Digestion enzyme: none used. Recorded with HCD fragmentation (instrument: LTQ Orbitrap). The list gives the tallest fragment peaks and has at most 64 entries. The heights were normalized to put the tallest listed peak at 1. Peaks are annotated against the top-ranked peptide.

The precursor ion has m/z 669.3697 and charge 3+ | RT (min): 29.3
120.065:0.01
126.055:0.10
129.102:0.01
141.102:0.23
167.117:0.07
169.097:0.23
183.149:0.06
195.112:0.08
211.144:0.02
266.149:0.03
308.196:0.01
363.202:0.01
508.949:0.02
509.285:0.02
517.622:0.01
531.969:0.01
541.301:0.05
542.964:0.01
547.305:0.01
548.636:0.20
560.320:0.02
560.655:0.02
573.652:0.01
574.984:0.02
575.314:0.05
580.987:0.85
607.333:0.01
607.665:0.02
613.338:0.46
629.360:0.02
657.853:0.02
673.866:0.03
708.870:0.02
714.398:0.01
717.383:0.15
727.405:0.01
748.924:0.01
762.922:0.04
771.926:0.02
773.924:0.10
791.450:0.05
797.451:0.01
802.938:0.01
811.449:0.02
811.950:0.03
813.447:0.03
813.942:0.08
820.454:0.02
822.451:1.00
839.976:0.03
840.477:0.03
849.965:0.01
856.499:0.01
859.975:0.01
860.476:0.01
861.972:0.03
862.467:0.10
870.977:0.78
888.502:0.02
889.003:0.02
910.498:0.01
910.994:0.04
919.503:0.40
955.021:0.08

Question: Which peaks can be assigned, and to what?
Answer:
| m/z | ion |
|---|---|
| 120.065 | y1+ |
| 141.102 | a2+ |
| 167.117 | int(PP-CO) |
| 169.097 | b2+ |
| 183.149 | int(PI-CO) |
| 195.112 | int(PP) |
| 211.144 | int(PI) |
| 266.149 | b3+ |
| 308.196 | int(PPI) |
| 363.202 | b4+ |
| 547.305 | int(YRAR) |
| 580.987 | y18+++ |
| 613.338 | y19+++ |
| 629.360 | y7+ |
| 673.866 | y14++ |
| 708.870 | y15-NH3++ |
| 773.924 | y16++ |
| 813.447 | y17-H2O++ |
| 813.942 | y17-NH3++ |
| 822.451 | y17++ |
| 856.499 | y9+ |
| 861.972 | y18-H2O++ |
| 862.467 | y18-NH3++ |
| 870.977 | y18++ |
| 910.498 | y19-H2O++ |
| 910.994 | y19-NH3++ |
| 919.503 | y19++ |
| 955.021 | y20++ |

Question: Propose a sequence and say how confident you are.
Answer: PAPPPISGGGYRARPAKAAAT
Est. probability: 99%
Close rivals: -